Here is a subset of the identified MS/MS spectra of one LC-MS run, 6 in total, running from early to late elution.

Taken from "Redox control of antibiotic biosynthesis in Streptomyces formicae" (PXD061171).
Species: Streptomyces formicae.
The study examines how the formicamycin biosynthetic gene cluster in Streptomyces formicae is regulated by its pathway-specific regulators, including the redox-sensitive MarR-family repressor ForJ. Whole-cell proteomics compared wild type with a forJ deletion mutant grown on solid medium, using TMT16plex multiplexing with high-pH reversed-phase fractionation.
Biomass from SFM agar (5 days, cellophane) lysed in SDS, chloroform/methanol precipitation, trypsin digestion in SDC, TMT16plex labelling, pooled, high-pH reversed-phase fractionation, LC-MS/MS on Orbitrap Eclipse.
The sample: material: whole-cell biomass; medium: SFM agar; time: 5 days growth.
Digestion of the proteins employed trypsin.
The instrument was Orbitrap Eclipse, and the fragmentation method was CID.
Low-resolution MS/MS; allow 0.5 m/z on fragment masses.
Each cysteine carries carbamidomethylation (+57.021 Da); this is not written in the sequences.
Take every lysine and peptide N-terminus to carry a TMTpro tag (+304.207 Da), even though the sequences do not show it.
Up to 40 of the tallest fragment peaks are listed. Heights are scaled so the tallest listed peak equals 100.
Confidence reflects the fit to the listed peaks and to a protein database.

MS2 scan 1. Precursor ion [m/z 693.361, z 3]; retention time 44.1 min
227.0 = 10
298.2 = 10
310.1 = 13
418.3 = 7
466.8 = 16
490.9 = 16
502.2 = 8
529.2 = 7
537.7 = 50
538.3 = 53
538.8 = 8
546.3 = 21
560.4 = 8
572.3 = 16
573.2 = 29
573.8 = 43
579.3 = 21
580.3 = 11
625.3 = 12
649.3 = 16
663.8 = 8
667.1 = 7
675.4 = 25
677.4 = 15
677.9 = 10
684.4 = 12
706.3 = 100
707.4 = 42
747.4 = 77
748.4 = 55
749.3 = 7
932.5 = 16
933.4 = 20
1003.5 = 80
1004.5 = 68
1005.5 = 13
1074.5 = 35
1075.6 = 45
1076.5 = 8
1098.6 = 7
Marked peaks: 579.3: y5+, 747.4: y7+ +PA, 1074.5: y10+ +PTE, 537.7: y10++, 573.8: y11++ +A, 706.3: b4+, 932.5: b6+ +PE, 466.8: b6++, 1003.5: b7+ +A, 502.2: b7++, 677.4: y13-H2O++, 580.3: y5+ isotope, 707.4: b4+ isotope
Top candidate: QTGDPEAPTEPAPGLHR with an M+1 precursor [very likely]
PTMs: only the fixed ones
Intensity explained: 50%
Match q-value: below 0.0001
Protein match: histidine kinase (KY5_2150c, A0A291Q6J3)
Order taken from the database: Q1-D4, P5-E6, P8-E10, P11-A12, P13-R17

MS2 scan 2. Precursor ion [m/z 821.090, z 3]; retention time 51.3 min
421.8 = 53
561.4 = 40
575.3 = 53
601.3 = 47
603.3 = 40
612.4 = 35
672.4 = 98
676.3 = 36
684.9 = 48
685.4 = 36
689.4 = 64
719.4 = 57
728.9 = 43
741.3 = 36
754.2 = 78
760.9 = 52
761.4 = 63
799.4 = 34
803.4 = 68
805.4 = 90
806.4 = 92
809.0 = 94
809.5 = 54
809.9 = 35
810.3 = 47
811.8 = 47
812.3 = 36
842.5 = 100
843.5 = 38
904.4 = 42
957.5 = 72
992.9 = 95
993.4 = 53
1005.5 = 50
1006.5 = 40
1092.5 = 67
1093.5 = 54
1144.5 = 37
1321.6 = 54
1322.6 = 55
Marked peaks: 603.3: y5+, 805.4: y7+ +SD, 904.4: y8+ +V, 1005.5: y9+ +T, 1092.5: y10+ +S, 1321.6: y12+ +TQ, 761.4: y14++ +TV, 741.3: b4+, 842.5: b5+ +T, 421.8: b5++, 684.9: b10++, 728.9: b11++ +S, 843.5: b5+ isotope, 1006.5: y9+ isotope, 1093.5: y10+ isotope, 1322.6: y12+ isotope
Top candidate: VEHATPTVTQSTVSDEGELR with an M+1 precursor [very likely]
PTMs: only the fixed ones
Intensity explained: 39%
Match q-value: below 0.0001
Protein match: Aminotransferase, DegT family (KY5_6967c, A0A291QKK9)
Order taken from the database: V1-A4, T7-V8, T9-Q10, S14-D15, E16-R20

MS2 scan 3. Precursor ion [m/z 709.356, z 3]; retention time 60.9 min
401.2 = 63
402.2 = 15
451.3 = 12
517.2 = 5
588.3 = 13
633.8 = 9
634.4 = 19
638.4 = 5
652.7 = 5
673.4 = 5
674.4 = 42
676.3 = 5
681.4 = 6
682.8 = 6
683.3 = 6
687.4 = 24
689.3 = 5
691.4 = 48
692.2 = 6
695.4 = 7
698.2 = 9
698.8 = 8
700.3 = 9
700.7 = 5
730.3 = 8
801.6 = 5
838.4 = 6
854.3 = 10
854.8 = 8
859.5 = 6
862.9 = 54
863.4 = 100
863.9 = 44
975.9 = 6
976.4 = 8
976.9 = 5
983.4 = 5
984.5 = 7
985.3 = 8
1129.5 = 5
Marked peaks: 401.2: y3+ +PER, 730.3: y6+ +TLD, 859.5: y7+ +E, 638.4: b3+ +LGY, 801.6: b4+ +Y, 1129.5: b7+ +AQE, 633.8: b8++ +H, 698.2: b9++ +E, 863.4: b12++ +TLD, 975.9: b14++ +PE, 983.4: b6-NH3+, 402.2: y3+ isotope
Top candidate: LGYYAQEHETLDPER with an M+1 precursor [near certain]
PTMs: only the fixed ones
Intensity explained: 38%
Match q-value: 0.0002
Protein match: ABC transporter ATP-binding protein (KY5_1757c, A0A291Q5L1)
Order taken from the database: L1-Y3, A5-E7, T10-D12, P13-E14

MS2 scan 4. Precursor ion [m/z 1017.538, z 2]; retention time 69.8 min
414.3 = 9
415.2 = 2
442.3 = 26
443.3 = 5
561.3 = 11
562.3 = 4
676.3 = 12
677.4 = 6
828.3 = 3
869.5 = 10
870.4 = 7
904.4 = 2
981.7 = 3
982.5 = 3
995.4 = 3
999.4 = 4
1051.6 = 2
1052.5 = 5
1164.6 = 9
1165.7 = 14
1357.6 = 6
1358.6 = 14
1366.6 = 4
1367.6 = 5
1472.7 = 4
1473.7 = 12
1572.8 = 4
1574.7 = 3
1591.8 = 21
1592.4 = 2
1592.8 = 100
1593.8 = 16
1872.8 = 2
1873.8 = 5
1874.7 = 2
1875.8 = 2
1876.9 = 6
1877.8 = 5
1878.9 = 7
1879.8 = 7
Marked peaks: 561.3: y5+, 676.3: y6+ +D, 904.4: y8+ +LD, 1051.6: y9+ +F, 1164.6: y10+ +I, 1366.6: y12+ +SD, 1591.8: y14+ +PQ, 442.3: b1+ +H, 869.5: b5+, 982.5: b6+ +I, 1357.6: b9+ +FLD, 1472.7: b10+ +D, 1574.7: y14-NH3+, 414.3: a1+, 443.3: b1+ isotope, 562.3: y5+ isotope, 677.4: y6+ isotope
Top candidate: HPQSDIFLDDVTVSR with an M+1 precursor [near certain]
PTMs: only the fixed ones
Intensity explained: 37%
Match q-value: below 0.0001
Order taken from the database: P2-Q3, S4-D5, L8-D9, V11-R15

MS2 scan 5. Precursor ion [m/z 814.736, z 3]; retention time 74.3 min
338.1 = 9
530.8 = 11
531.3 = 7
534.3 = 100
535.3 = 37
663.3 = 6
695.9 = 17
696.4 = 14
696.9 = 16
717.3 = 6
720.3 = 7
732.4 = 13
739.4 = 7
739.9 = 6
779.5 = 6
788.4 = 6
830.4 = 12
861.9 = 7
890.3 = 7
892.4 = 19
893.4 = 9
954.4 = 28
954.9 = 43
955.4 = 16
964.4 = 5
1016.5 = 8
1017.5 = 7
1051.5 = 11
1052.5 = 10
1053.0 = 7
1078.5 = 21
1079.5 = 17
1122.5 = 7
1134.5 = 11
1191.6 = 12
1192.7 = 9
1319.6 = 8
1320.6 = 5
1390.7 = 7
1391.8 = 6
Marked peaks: 338.1: y2+ +YR, 534.3: y4+ +PV, 663.3: y5+ +E, 720.3: y6+ +G, 964.4: y8+ +DE, 1051.5: y9+ +S, 1122.5: y10+ +A, 779.5: b5+, 892.4: b6+ +I, 1078.5: b8+ +SV, 1191.6: b9+ +L, 1319.6: b10+ +Q, 1390.7: b11+ +A, 695.9: b11++, 739.4: b12++ +S, 861.9: b14++ +DE, 954.9: b16++ +GE, 1053.0: b18++ +PV, 1134.5: b19++ +Y, 535.3: y4+ isotope, 893.4: b6+ isotope, 1079.5: b8+ isotope, 1192.7: b9+ isotope, 1320.6: b10+ isotope, 1391.8: b11+ isotope
Top candidate: DAGCAISVLQASDEGEPVYR with an M+1 precursor [very likely] or DAGCAISVLQ[+0.9840]ASDEGEPVYR [long shot]
The 1 Da shift has two readings: isotope or deamidation.
PTMs: only the fixed ones
Intensity explained: 70%
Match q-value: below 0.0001
Protein match: Protein export cytoplasm protein SecA ATPase RNA helicase (KY5_6428c, A0A291QIW2)
Order taken from the database: D1-A5, S7-V8, D13-E14, P17-V18

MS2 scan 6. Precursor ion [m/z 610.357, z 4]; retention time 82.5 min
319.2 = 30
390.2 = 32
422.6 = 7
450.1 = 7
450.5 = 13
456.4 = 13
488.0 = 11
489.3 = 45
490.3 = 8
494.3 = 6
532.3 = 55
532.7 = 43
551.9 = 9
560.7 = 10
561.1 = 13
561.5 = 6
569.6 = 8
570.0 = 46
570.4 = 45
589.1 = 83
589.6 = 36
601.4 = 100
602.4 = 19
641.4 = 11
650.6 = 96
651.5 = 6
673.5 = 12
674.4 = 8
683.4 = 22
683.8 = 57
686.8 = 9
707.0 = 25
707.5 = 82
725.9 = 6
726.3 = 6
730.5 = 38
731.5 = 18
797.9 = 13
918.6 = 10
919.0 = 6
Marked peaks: 319.2: y3+ +GSR, 390.2: y4+ +A, 489.3: y5+ +V, 602.4: y6+ +L, 673.5: y7+ +A, 730.5: y8+ +G, 422.6: y9++ +L, 551.9: b4++, 797.9: b8++, 532.3: b8+++, 570.0: b9+++ +L, 589.1: b10+++ +G, 918.6: b11++ +A, 650.6: b12+++ +L, 707.5: b14+++ +VA, 683.8: b6++ or b13+++, 490.3: y5+ isotope, 731.5: y8+ isotope
Top candidate: DKHLYTLDLGALVAGSR with an M+1 precursor [near certain]
PTMs: only the fixed ones
Intensity explained: 62%
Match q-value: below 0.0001
Order taken from the database: D1-L4, Y5-D8, G15-R17